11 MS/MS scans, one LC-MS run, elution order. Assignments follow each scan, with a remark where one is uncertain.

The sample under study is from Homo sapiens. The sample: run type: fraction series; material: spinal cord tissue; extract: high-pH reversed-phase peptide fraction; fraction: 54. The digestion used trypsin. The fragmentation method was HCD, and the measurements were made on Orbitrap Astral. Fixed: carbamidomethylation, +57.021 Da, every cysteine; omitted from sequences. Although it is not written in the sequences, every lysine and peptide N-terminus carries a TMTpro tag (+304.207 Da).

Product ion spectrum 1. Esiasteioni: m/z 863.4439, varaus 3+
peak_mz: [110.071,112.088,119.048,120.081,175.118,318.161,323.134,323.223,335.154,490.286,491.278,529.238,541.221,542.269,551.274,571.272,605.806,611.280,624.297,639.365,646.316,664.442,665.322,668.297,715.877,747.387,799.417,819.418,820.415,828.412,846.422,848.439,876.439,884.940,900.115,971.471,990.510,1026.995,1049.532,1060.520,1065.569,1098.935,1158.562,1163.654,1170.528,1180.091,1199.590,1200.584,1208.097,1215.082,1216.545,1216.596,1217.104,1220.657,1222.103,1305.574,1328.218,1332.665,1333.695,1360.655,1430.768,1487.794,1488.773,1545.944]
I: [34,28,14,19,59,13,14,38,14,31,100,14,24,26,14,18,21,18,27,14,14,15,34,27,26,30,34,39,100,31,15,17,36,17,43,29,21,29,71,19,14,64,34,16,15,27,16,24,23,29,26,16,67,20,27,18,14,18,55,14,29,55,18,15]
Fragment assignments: 491.278 [b2], 1049.532 [y19++], 175.118 [y1], 1333.695 [y10], 1487.794 [y12], 819.418 [b6], 876.439 [b7], 1158.562 [b10], 799.417 [y13-H2O++], 490.286 [y6++], 1430.768 [y11], 112.088 [immonium R-NH3], 715.877 [y11++], 1220.657 [y9], 848.439 [y14-NH3++], 1163.654 [y8], 664.442 [y3]
ID: GEP[Oxidation]GSAGPQGPP[Oxidation]GPSGEEGKR (confidence 0.70)

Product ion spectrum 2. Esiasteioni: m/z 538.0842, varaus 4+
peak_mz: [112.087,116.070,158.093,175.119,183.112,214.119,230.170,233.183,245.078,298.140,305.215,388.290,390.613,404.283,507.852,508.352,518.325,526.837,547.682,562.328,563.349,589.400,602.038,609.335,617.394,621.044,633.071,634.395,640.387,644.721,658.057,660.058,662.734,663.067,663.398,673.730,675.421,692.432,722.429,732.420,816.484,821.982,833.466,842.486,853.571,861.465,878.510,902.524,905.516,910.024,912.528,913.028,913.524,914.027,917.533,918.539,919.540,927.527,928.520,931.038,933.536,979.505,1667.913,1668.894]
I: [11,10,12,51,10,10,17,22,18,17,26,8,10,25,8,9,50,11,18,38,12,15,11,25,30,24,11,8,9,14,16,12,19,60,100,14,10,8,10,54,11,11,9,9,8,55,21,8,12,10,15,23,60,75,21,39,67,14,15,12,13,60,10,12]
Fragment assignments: 979.505 [y8], 175.119 [y1], 305.215 [intact tag], 609.335 [y5], 621.044 [b8+++], 547.682 [b6+++], 158.093 [y1-NH3], 602.038 [b7+++], 112.087 [immonium R-NH3], 390.613 [b2+++], 722.429 [y6]
ID: KKPCITYGLR isolated at M+1 (confidence 0.99)
Source protein: Cytosolic non-specific dipeptidase (CNDP2, Q96KP4)

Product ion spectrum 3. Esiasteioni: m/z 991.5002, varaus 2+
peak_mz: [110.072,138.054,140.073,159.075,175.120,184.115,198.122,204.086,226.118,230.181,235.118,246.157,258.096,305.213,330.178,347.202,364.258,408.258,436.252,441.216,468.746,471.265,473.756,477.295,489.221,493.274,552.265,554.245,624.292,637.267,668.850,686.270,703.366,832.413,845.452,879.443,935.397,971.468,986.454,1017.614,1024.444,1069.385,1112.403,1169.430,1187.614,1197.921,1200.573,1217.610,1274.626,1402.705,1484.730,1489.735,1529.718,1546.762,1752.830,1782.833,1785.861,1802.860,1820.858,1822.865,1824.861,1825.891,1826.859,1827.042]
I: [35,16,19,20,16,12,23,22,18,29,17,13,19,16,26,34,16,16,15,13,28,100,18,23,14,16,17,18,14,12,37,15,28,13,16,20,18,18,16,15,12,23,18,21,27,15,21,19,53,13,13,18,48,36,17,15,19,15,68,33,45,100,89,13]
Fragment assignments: 1274.626 [y12], 1529.718 [y15-NH3], 1546.762 [y15], 347.202 [y3], 703.366 [y6], 330.178 [y3-NH3], 1200.573 [y11-NH3], 879.443 [b6], 1217.610 [y11], 1489.735 [y14], 305.213 [intact tag], 175.120 [y1], 493.274 [b2], 408.258 [a1], 436.252 [b1], 1402.705 [y13], 832.413 [y7]
ID: MGSQGNLSAEVEQATR (confidence 0.99)
Precursor mass error: -0.0 ppm; Source protein: V-type proton ATPase subunit G 2 (ATP6V1G2, O95670)

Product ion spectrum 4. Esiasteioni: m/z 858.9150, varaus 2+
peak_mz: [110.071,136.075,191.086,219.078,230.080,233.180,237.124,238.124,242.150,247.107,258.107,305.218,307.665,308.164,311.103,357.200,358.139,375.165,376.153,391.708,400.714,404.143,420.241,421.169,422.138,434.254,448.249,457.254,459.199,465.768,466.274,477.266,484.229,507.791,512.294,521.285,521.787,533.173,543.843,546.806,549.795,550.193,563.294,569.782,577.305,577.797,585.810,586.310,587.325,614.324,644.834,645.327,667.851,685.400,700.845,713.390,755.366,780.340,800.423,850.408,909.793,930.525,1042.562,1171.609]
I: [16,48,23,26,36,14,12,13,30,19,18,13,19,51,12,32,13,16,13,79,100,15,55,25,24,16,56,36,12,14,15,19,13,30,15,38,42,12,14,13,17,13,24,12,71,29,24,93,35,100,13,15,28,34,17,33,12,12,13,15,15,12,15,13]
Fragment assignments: 614.324 [b3], 577.305 [b8-NH3++], 448.249 [b6-H2O++], 420.241 [b1], 136.075 [immonium Y], 521.787 [b7++ isotope], 521.285 [b7++], 457.254 [b6++], 685.400 [a4], 713.390 [b4], 421.169 [int QEY], 585.810 [b8++], 477.266 [b2], 110.071 [immonium H], 850.408 [precursor-NH3++], 800.423 [b5], 305.218 [intact tag], 237.124 [y2]
ID: DGHVSLQEYM[Oxidation]AF (confidence 0.99)
Precursor mass error: +0.3 ppm; Source protein: Spectrin alpha chain, non-erythrocytic 1 (SPTAN1, Q13813)

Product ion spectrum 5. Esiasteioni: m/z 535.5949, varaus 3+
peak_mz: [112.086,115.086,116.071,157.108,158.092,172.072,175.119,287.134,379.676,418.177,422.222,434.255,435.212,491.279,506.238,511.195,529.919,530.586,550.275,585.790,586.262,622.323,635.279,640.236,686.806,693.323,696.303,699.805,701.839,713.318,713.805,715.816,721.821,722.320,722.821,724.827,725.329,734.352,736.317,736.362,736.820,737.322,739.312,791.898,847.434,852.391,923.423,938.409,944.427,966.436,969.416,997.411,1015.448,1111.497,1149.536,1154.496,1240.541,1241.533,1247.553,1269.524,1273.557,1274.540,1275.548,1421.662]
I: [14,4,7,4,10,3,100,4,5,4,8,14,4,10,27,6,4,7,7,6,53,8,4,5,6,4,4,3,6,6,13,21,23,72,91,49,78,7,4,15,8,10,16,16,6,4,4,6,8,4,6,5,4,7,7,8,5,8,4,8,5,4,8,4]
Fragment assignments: no assignments
ID: unassigned

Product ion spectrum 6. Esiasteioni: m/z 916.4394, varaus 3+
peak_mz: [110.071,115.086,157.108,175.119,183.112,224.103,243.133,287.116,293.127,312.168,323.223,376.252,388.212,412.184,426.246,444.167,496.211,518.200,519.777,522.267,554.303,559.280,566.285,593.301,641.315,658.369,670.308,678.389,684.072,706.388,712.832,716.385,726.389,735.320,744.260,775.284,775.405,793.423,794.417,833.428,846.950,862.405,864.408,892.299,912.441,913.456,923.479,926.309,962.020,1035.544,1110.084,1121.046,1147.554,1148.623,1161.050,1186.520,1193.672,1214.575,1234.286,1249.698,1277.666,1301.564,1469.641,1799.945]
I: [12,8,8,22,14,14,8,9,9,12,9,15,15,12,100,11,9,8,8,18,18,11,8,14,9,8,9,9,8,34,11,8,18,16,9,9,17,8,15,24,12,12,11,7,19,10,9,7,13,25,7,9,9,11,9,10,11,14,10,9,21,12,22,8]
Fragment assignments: 426.246 [y4], 706.388 [b4], 1035.544 [b7], 175.119 [y1], 1469.641 [y15], 1277.666 [b9], 726.389 [y8], 522.267 [b2], 554.303 [y6], 775.405 [b5-H2O], 735.320 [y15++], 593.301 [b3], 1301.564 [y13], 312.168 [y3-NH3], 1148.623 [b8], 1186.520 [y12], 678.389 [a4], 793.423 [b5], 243.133 [int LE], 157.108 [y1-H2O]
ID: CGALSLELEPADCGQDTAGAPPGR isolated at M+1 (confidence 0.99)
Source protein: Heat shock 70 kDa protein 12B (HSPA12B, Q96MM6)

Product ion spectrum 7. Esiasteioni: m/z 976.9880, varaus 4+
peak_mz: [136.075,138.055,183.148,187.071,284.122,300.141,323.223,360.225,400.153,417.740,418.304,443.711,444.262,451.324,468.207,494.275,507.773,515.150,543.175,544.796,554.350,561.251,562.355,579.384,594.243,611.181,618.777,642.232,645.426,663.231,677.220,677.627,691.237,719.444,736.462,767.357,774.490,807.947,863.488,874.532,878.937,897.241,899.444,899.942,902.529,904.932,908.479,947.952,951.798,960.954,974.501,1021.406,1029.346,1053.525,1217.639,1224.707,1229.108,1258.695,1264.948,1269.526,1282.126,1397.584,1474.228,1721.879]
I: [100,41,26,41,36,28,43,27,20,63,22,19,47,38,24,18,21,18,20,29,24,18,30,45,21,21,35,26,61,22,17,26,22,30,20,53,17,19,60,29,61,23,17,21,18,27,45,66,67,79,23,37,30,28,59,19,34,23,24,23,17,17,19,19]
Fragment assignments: 136.075 [immonium Y], 645.426 [b3], 1217.639 [b8], 579.384 [y2], 451.324 [y1], 562.355 [y2-NH3], 874.532 [a5], 418.304 [b1], 902.529 [b5]
ID: LLNQEEGEYYNVPIPEGDEEGN[Deamidated]MELRQK isolated at M+2 (confidence 0.30); alternatively LLNQEEGEYYN[Deamidated]VPIPEGDEEGNMELRQK isolated at M+2 (confidence 0.25)

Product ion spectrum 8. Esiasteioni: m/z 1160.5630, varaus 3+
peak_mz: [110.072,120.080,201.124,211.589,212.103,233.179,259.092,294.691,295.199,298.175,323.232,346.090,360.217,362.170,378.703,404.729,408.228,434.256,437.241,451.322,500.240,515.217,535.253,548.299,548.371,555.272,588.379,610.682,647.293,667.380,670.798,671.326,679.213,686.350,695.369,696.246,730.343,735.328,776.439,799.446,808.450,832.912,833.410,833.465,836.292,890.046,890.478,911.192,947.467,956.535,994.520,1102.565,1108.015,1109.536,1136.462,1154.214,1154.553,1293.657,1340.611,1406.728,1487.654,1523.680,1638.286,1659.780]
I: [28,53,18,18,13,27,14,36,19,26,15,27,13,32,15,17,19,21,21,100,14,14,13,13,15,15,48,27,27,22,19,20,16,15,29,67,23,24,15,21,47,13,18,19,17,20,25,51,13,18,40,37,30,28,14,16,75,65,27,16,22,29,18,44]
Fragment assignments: 451.322 [y1], 1154.553 [precursor-NH3+++ isotope], 1293.657 [y10], 120.080 [immonium F], 588.379 [y2], 808.450 [b4], 994.520 [b6], 1102.565 [y8-NH3], 294.691 [y2++], 362.170 [int DFV], 695.369 [b3], 1109.536 [b7], 110.072 [immonium H], 346.090 [int DDD], 890.478 [y6], 667.380 [a3], 434.256 [b1], 833.465 [y5], 833.410 [y13++ isotope], 201.124 [int LS], 1406.728 [y11], 1154.214 [precursor-NH3+++], 776.439 [y4], 259.092 [int EE], 832.912 [y13++], 548.299 [b2], 360.217 [y3++]
ID: ENFLGEDDDFVDLEELSSQTGGGMHK isolated at M+2 (confidence 0.99)
Source protein: Nuclear receptor coactivator 7 (NCOA7, Q8NI08)

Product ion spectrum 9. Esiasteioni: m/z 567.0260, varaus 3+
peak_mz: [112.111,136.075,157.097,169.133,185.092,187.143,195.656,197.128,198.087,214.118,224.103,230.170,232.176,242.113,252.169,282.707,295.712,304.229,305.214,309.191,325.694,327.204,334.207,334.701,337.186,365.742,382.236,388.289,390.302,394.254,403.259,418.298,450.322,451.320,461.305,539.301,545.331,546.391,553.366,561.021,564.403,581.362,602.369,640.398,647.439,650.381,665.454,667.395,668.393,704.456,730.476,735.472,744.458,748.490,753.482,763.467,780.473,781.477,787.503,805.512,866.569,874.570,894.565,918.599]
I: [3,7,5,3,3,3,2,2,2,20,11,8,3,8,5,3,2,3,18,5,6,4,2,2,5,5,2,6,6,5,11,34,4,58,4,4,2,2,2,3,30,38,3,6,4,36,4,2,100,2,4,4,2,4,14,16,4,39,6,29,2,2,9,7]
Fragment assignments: 668.393 [b3], 451.320 [y1], 781.477 [b4], 581.362 [b2], 650.381 [b3-H2O], 418.298 [b1], 564.403 [y2], 805.512 [y5], 305.214 [intact tag], 763.467 [b4-H2O], 753.482 [a4], 224.103 [int GT[Dehydrated]T-H2O], 403.259 [y5++], 894.565 [b5], 242.113 [int GT[Dehydrated]T], 136.075 [immonium Y], 918.599 [y6], 390.302 [a1], 640.398 [a3], 787.503 [y5-H2O], 365.742 [y4-H2O++], 394.254 [y5-H2O++], 157.097 [int T[Dehydrated]T-CO], 665.454 [y3], 730.476 [y4-H2O], 647.439 [y3-H2O], 748.490 [y4], 282.707 [y2++], 185.092 [int T[Dehydrated]T], 561.021 [precursor-H2O+++], 553.366 [a2], 546.391 [y2-H2O], 866.569 [a5]
ID: LYSILGT[Dehydrated]TLK (confidence 0.80); alternatively LYSILGTT[Dehydrated]LK (confidence 0.05)
Source protein: WD repeat-containing protein 1 (WDR1, O75083)

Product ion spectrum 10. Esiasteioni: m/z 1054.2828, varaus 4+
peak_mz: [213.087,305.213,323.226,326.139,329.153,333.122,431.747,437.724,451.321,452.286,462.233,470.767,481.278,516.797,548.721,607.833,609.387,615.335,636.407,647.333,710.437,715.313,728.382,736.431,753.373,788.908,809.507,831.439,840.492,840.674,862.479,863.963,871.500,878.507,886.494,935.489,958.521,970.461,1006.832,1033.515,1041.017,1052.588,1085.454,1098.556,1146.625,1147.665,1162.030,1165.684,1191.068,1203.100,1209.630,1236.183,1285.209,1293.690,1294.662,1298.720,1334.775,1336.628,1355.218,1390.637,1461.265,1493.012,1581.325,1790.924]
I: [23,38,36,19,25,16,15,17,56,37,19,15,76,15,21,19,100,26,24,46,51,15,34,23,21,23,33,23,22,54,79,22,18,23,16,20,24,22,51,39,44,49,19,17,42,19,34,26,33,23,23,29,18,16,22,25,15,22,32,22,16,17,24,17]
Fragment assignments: 609.387 [y3], 862.479 [b5], 451.321 [y1], 710.437 [y4], 1052.588 [y7], 1041.017 [y16-NH3++], 1146.625 [b8], 305.213 [intact tag], 809.507 [y5], 1165.684 [y8], 1203.100 [y19-H2O++], 1147.665 [y8-H2O], 1790.924 [b14], 1293.690 [b9], 333.122 [int ANM[Oxidation]]
ID: VTEEVVANM[Oxidation]PEGLTPDLVQEACESELNEVTGTK isolated at M+1 (confidence 0.90)
Source protein: Reticulon-4 (RTN4, Q9NQC3)

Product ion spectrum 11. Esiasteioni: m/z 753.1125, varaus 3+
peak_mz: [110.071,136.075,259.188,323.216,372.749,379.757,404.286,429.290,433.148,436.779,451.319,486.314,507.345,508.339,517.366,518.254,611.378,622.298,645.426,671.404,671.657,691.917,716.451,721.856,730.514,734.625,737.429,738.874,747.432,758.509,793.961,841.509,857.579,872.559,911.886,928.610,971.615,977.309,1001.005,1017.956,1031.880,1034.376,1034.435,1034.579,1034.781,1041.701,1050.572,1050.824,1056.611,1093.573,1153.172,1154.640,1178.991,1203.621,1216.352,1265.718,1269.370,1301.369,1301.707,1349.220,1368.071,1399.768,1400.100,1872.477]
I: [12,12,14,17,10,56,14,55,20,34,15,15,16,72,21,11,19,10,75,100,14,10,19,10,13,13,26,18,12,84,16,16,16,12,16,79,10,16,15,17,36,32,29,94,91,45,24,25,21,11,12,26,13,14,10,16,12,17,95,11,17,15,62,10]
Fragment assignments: 671.404 [y3], 758.509 [b4], 928.610 [b6], 645.426 [b3], 508.339 [y2], 1041.701 [b7], 517.366 [b2], 1056.611 [y7], 433.148 [int CTNG], 857.579 [b5], 841.509 [y5], 451.319 [y1], 404.286 [b1], 730.514 [a4], 136.075 [immonium Y], 747.432 [precursor-NH3+++]
ID: VLQIVAICTNGLYGK (confidence 0.99)
Precursor mass error: -0.2 ppm; Source protein: Receptor-type tyrosine-protein phosphatase zeta (PTPRZ1, P23471)